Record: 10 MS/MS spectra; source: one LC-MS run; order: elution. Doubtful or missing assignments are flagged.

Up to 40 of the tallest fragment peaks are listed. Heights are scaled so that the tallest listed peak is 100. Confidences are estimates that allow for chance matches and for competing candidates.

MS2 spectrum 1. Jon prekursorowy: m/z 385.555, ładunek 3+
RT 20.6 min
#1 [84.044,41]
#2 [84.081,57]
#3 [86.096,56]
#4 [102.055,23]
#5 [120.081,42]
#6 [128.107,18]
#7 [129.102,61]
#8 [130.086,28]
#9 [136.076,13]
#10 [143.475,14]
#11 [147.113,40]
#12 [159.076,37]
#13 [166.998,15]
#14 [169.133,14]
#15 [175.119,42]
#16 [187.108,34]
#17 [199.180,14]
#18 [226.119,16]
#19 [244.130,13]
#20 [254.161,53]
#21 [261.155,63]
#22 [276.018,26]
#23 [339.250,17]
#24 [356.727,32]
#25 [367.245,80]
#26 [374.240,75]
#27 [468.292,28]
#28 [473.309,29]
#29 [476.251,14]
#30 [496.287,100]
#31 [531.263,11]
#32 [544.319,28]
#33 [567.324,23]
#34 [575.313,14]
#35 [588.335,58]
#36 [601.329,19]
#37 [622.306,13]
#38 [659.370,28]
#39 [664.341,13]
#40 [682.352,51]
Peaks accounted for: 147.113 (y1) | 261.155 (y2) | 374.240 (y3) | 473.309 (y4) | 588.335 (y5) | 659.370 (y6) | 254.161 (b2) | 367.245 (b3) | 496.287 (b4) | 567.324 (b5) | 682.352 (b6) | 129.102 (y1-H2O) | 130.086 (y1-NH3) | 244.130 (y2-NH3) | 175.119 (b3-H2O 2+) | 664.341 (b6-H2O) | 339.250 (a3) | 468.292 (a4) | 84.044 (imm(E-H2O)) | 84.081 (imm(K-NH3)) | 86.096 (imm(L/I)) | 102.055 (imm(E))
First choice: RPIEAN[Deamidated]VINK - 99%

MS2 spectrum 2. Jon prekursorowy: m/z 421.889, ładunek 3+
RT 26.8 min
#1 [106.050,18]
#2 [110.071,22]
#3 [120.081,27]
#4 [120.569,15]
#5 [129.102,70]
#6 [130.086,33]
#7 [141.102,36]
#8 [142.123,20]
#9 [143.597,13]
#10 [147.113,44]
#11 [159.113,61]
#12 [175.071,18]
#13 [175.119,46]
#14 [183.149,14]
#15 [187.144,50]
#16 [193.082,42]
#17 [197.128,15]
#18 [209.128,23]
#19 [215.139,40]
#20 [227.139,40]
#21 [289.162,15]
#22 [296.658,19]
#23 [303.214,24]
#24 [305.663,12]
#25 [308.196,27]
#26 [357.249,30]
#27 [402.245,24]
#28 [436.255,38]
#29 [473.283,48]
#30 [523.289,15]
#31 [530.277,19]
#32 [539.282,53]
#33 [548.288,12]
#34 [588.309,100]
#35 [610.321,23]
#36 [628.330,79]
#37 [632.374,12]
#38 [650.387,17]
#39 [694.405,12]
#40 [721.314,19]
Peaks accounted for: 147.113 (y1) | 357.249 (y3) | 539.282 (y9 2+) | 129.102 (y1-H2O) | 130.086 (y1-NH3) | 530.277 (y9-H2O 2+) | 159.113 (a2) | 110.071 (imm(H))
First choice: SVEEHET[Dehydrated]LPLK - 15%; else SVEE[Dehydrated]HETLPLK - 5%; else SVEEHE[Dehydrated]TLPLK - 5%; else SVE[Dehydrated]EHETLPLK - 5%

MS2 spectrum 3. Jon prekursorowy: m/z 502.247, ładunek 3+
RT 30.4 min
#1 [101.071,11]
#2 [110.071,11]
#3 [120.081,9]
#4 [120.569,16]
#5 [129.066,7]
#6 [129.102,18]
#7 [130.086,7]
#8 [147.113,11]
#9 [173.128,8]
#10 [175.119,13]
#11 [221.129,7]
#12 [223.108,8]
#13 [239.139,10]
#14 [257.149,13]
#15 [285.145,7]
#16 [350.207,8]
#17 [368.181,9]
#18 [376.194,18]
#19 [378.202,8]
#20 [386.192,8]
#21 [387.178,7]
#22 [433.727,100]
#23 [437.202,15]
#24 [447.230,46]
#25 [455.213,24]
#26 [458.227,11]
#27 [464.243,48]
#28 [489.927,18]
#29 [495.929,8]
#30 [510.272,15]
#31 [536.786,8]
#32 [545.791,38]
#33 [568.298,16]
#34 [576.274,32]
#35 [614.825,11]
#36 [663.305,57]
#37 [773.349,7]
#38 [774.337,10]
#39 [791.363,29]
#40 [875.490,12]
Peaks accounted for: 175.119 (y1) | 376.194 (y3) | 447.230 (y4) | 576.274 (y5) | 663.305 (y6) | 791.363 (y7) | 285.145 (b2) | 386.192 (b3) | 773.349 (y7-H2O) | 774.337 (y7-NH3) | 387.178 (y7-H2O 2+) | 368.181 (b3-H2O) | 455.213 (b4-H2O) | 568.298 (b5-H2O) | 257.149 (a2) | 101.071 (imm(Q))
First choice: [Acetyl]-ELTSLQQSEASNR - 85%

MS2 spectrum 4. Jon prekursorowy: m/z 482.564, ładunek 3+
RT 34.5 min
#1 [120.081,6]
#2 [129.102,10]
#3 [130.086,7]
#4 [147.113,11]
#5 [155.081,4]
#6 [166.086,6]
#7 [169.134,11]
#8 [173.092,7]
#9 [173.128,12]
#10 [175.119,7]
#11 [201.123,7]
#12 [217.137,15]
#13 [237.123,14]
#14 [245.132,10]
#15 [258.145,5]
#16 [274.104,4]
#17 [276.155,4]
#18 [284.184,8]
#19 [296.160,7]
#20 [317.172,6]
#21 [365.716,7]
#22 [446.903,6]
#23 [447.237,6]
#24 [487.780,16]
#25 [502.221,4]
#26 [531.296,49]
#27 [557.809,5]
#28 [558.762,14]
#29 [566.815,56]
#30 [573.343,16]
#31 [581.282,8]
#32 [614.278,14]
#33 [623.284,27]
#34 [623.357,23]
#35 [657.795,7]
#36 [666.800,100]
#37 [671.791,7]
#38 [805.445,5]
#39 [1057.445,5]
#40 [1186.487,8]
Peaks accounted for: 147.113 (y1) | 276.155 (y2) | 502.221 (y7 2+) | 558.762 (y8 2+) | 623.284 (y9 2+) | 666.800 (y10 2+) | 201.123 (b2) | 1057.445 (b8) | 129.102 (y1-H2O) | 130.086 (y1-NH3) | 258.145 (y2-H2O) | 614.278 (y9-H2O 2+) | 657.795 (y10-H2O 2+) | 173.128 (a2)
First choice: LSELEH[Carbamidomethyl]MC[Carbamidomethyl]LEK - 45%; else LSELE[Carbamidomethyl]HMC[Carbamidomethyl]LEK - 15%; else LSELEHM[Carbamidomethyl]C[Carbamidomethyl]LEK - 10%

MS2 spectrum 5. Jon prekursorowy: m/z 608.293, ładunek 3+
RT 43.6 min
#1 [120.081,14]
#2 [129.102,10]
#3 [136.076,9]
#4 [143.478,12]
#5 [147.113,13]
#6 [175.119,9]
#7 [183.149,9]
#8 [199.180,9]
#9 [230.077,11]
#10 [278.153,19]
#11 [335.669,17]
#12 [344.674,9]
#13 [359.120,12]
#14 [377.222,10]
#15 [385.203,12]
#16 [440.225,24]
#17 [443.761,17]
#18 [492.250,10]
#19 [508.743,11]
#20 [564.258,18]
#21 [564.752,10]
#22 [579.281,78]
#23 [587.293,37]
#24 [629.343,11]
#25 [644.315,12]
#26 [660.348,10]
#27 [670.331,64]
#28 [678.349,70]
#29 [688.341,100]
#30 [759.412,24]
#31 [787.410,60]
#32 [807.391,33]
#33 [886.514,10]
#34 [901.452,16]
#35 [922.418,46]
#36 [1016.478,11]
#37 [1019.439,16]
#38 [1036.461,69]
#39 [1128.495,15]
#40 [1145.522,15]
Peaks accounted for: 147.113 (y1) | 278.153 (y2) | 377.222 (y3) | 492.250 (y4) | 579.281 (y5) | 678.349 (y6) | 807.391 (y7) | 922.418 (y8) | 1036.461 (y9) | 440.225 (b4) | 587.293 (b5) | 688.341 (b6) | 344.674 (b6 2+) | 787.410 (b7) | 901.452 (b8) | 1016.478 (b9) | 508.743 (b9 2+) | 1145.522 (b10) | 129.102 (y1-H2O) | 1019.439 (y9-NH3) | 670.331 (b6-H2O) | 335.669 (b6-H2O 2+) | 385.203 (b7-H2O 2+) | 1128.495 (b10-NH3) | 564.258 (b10-H2O 2+) | 564.752 (b10-NH3 2+) | 660.348 (a6) | 759.412 (a7) | 230.077 (ND internal) | 359.120 (NDE internal) | 120.081 (imm(F))
First choice: RPADFTVNDEVSDVMK - 99%

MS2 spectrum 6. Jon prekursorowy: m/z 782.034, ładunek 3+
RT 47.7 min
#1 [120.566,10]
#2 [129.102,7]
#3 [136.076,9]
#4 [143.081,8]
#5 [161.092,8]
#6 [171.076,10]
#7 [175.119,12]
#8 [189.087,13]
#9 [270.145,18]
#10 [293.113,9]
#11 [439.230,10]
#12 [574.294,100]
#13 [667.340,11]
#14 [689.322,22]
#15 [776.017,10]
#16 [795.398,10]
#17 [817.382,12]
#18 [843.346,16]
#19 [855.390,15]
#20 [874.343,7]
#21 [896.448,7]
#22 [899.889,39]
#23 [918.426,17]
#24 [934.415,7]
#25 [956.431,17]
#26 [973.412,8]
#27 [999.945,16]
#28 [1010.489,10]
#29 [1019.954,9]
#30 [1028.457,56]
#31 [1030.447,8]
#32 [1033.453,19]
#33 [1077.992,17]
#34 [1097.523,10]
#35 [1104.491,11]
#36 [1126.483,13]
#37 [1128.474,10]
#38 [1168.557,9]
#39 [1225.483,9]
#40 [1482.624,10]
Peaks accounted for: 175.119 (y1) | 439.230 (y3) | 667.340 (y5) | 795.398 (y6) | 896.448 (y7) | 1010.489 (y8) | 1097.523 (y9) | 1168.557 (y10) | 293.113 (b2) | 934.415 (b7) | 136.076 (imm(Y))
First choice: YELD[Carbamidomethyl]QEVIEASNTQEVTYR - 35%; else YELDQE[Carbamidomethyl]VIEASNTQEVTYR - 30%; else [Carbamidomethyl]-YELDQEVIEASNTQEVTYR - 5%

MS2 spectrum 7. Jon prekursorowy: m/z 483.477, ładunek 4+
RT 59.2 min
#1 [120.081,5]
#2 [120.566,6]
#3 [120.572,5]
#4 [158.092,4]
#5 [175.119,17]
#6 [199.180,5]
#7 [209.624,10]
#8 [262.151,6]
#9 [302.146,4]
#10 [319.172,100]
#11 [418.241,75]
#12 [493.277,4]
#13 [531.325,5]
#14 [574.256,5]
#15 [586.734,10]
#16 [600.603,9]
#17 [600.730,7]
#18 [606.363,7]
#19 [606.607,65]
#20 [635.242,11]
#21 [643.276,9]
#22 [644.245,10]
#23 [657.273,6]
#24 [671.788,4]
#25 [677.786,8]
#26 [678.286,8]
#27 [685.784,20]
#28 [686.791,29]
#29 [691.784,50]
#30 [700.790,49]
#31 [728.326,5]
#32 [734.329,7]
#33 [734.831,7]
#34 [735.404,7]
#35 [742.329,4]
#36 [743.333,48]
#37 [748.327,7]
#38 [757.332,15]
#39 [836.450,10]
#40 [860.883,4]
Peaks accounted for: 175.119 (y1) | 262.151 (y2) | 319.172 (y3) | 418.241 (y4) | 209.624 (y4 2+) | 531.325 (y5) | 860.883 (y15 2+) | 158.092 (y1-NH3) | 302.146 (y3-NH3) | 120.081 (imm(F))
First choice: IPEEFESC[Carbamidomethyl]GLLSIVGSR with a calcium ion in place of two protons (+37.947 Da) (unlocalised) - 40%

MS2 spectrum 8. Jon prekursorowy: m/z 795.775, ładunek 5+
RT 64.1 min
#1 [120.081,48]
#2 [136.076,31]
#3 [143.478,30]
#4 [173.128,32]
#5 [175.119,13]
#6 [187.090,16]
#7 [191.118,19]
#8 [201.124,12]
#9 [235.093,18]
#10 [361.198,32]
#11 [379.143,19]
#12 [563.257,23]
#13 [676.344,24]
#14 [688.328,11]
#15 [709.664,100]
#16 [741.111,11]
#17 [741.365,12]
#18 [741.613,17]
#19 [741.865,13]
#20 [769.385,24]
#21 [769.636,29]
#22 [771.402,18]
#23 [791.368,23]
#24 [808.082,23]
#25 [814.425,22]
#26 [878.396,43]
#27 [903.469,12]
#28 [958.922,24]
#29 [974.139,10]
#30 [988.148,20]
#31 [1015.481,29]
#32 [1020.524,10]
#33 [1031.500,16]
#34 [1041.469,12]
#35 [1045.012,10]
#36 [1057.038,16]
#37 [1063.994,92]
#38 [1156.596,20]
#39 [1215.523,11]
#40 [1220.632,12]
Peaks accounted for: 175.119 (y1) | 361.198 (y2) | 563.257 (y4) | 676.344 (y5) | 791.368 (y6) | 878.396 (y7) | 1041.469 (y8) | 1215.523 (y10) | 201.124 (b2) | 173.128 (a2) | 120.081 (imm(F)) | 136.076 (imm(Y))
First choice: SITEIIAEADNNIPSEQIDKDIDSFSSYSDISDWR via the M+1 peak - 80%

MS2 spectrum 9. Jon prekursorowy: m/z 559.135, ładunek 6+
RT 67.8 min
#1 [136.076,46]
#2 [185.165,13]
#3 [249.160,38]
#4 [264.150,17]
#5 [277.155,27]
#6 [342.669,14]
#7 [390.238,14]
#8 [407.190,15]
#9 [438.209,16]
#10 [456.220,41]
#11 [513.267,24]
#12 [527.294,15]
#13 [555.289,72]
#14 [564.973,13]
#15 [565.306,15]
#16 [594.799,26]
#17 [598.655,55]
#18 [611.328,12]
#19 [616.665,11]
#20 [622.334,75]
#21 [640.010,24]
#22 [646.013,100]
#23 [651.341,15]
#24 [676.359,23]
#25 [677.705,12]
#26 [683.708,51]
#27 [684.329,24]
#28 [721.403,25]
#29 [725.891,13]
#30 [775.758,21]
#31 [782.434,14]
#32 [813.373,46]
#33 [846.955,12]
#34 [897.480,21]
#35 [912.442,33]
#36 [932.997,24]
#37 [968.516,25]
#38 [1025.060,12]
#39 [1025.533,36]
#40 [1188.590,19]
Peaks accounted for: 676.359 (y11 2+) | 725.891 (y12 2+) | 782.434 (y13 2+) | 846.955 (y14 2+) | 564.973 (y14 3+) | 897.480 (y15 2+) | 598.655 (y15 3+) | 932.997 (y16 2+) | 622.334 (y16 3+) | 968.516 (y17 2+) | 646.013 (y17 3+) | 1025.060 (y18 2+) | 683.708 (y18 3+) | 721.403 (y19 3+) | 775.758 (y20 3+) | 456.220 (b4) | 555.289 (b5) | 684.329 (b6) | 342.669 (b6 2+) | 813.373 (b7) | 407.190 (b7 2+) | 912.442 (b8) | 1025.533 (b9) | 513.267 (b9 2+) | 1188.590 (b10) | 594.799 (b10 2+) | 651.341 (b11 2+) | 438.209 (b4-H2O) | 527.294 (a5) | 249.160 (IY-CO internal) | 277.155 (IY internal) | 390.238 (IYL internal) | 136.076 (imm(Y)) | 565.306 (y14 3+ isotope)
First choice: DRPSVEEVIYLLAATELVHVDSDKNK[Carbamidomethyl]VPR - 20%; else DRPSVEEVIYLLAATELVHVDSDK[Carbamidomethyl]NKVPR - 20%; else DRPSVEEVIYLLAATELVH[Carbamidomethyl]VDSDKNKVPR - 20%; else DRPSVEEVIYLLAATELVHVD[Carbamidomethyl]SDKNKVPR - 10%

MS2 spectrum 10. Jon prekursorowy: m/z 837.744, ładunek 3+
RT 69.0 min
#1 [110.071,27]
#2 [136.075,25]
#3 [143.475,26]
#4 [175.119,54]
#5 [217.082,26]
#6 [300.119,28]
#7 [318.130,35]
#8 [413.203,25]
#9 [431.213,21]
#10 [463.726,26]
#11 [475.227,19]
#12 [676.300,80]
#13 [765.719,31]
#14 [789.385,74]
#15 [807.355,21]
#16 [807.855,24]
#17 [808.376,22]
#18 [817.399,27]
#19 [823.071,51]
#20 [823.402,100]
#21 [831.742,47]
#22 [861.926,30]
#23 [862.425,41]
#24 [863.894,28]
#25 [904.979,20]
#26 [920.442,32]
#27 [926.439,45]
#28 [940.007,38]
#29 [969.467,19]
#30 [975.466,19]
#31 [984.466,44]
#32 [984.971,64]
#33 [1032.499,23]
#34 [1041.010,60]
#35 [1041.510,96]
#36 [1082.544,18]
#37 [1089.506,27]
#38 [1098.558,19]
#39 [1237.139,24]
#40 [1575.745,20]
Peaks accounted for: 175.119 (y1) | 475.227 (y4) | 676.300 (y6) | 789.385 (y7) | 926.439 (y8) | 463.726 (y8 2+) | 1089.506 (y9) | 807.355 (y13 2+) | 863.894 (y14 2+) | 920.442 (y15 2+) | 984.466 (y16 2+) | 1041.010 (y17 2+) | 765.719 (y19 3+) | 217.082 (b2) | 318.130 (b3) | 431.213 (b4) | 861.926 (b14 2+) | 975.466 (y16-H2O 2+) | 1032.499 (y17-NH3 2+) | 300.119 (b3-H2O) | 413.203 (b4-H2O) | 831.742 (precursor-H2O 3+) | 110.071 (imm(H)) | 136.075 (imm(Y)) | 807.855 (y13 2+ isotope) | 862.425 (b14 2+ isotope) | 984.971 (y16 2+ isotope) | 1041.510 (y17 2+ isotope)
First choice: TDTIIQLLPEFLYHLSNGNER, carrying a calcium ion in place of two protons (+37.947 Da) at an undetermined site - 90%

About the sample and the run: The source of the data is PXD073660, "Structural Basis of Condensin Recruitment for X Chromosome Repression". Material from Caenorhabditis elegans was analysed. Enzyme used for proteolysis: trypsin. Measured on Orbitrap Ascend.